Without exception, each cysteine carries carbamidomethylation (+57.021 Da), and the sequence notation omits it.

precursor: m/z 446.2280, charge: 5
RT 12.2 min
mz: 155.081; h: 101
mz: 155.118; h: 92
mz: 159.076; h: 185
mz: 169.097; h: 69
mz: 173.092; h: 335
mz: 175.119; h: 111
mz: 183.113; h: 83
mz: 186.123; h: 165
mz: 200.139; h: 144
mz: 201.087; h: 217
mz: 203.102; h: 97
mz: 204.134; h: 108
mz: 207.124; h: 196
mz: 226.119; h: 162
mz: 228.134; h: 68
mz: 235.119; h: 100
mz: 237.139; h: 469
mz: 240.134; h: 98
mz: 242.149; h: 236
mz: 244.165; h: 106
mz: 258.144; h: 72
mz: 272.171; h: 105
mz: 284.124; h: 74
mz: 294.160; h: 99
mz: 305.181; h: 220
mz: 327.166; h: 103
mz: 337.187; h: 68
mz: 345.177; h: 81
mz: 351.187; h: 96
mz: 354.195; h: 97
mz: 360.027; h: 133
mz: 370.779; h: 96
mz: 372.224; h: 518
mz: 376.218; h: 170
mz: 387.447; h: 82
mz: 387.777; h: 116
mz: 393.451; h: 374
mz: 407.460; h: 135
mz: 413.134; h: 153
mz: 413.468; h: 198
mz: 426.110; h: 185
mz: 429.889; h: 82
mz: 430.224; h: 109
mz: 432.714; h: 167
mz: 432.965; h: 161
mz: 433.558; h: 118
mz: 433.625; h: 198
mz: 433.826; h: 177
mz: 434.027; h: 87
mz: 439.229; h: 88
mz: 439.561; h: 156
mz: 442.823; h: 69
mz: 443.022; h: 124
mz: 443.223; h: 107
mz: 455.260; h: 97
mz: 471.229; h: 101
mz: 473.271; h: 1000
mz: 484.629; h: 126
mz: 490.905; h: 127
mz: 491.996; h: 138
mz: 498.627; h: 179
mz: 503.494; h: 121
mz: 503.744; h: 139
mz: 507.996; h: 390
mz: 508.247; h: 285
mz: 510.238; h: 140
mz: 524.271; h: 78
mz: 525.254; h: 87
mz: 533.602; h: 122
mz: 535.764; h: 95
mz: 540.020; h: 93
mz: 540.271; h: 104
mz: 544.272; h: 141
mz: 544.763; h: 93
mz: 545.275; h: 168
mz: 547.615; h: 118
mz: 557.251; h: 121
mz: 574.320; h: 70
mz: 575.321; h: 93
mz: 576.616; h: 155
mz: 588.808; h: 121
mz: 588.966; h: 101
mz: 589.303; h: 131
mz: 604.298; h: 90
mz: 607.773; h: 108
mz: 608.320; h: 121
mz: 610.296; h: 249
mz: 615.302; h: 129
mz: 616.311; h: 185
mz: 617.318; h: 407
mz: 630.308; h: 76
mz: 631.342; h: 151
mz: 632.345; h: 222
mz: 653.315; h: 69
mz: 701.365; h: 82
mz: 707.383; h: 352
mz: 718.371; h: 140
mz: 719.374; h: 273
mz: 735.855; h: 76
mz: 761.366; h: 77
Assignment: AKAETEKAGKTGNSM(+15.99)PHPATGK [highly likely, 90%]
Modified residues: oxidation on M15
Elemental formula: C92H155N29O33S
Calculated mass: 2226.1063 Da
Backbone bonds with an ion: 8 of 21
Taxon: Homo sapiens
Measured neutral mass: 2226.104 Da
Order not shown by the fragments: A1-K2, A3-E6, K7-N13, S14-M15, P16-H17, G21-K22
Labelled peaks:
473.271  y5
237.139  y5^2
707.383  y7
305.181  y3
376.218  y4
186.123  y2-H2O
200.139  b2
443.022  precursor-NH3^5 13C
204.134  y2
443.223  precursor-NH3^5 13C2
327.166  int. PATG
471.229  y9^2
354.195  y7^2
455.260  y5-H2O
439.229  y9-CH4SO^2
183.113  b2-NH3
630.308  b6
442.823  precursor-NH3^5
228.134  y5-H2O^2
Probably co-isolated: TGGKEAASGTTPQK (3+), giving b2 159.076, y3 372.224, b6 544.272, y5 574.320, y6 631.342, y7 718.371

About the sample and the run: The sample was prepared from Homo sapiens. Recorded for this sample: strain: HEK293T; material: cells. Digestion enzyme: trypsin. Fragmentation technique: HCD.